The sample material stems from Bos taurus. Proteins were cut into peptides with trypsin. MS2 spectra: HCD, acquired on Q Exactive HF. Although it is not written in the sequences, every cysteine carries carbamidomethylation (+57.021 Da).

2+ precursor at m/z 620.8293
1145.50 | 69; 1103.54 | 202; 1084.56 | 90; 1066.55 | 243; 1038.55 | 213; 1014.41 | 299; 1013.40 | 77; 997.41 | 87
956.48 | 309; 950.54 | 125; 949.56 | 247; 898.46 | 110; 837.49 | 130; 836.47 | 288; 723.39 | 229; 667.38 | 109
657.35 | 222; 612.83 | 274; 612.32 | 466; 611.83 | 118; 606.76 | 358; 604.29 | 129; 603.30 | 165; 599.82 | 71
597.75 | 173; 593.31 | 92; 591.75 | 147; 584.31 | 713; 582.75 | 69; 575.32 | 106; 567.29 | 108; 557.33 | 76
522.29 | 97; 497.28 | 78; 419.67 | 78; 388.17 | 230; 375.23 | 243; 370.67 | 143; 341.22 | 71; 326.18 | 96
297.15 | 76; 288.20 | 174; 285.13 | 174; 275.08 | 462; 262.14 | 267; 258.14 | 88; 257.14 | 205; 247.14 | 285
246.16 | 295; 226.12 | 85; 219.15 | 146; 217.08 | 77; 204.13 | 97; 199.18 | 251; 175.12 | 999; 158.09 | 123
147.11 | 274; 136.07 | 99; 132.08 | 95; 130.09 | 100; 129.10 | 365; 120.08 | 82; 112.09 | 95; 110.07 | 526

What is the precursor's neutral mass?
From (m/z − 1.00728) × 2 we get 1239.644 Da.

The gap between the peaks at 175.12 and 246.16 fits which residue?
The gap is 71.04, which matches alanine (A), residue mass 71.04.

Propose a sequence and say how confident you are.
1) NCLLRPGSPAR, very strong, 99%

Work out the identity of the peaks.
mz,ion
112.09,R-NH3 immonium
158.09,y1-NH3
175.12,y1
246.16,y2
275.08,b2
326.18,y3-NH3
388.17,b3
567.29,y6-NH3
584.31,y6
611.83,p-H2O++
612.32,p-NH3++
657.35,b5
723.39,y7-NH3
836.47,y8-NH3
898.46,b8
949.56,y9-NH3
1038.55,a10
1066.55,b10

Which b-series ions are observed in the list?
b2, b3, b5, b8 and b10.

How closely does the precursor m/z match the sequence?
We calculate m/z 620.8326, so the error is -5.3 ppm.

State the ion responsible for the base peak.
At m/z 175.12: y1, corresponding to the last residue (R), charge 1+.

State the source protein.
Glutathione synthetase (GSS, Q5EAC2), residues 408 to 418.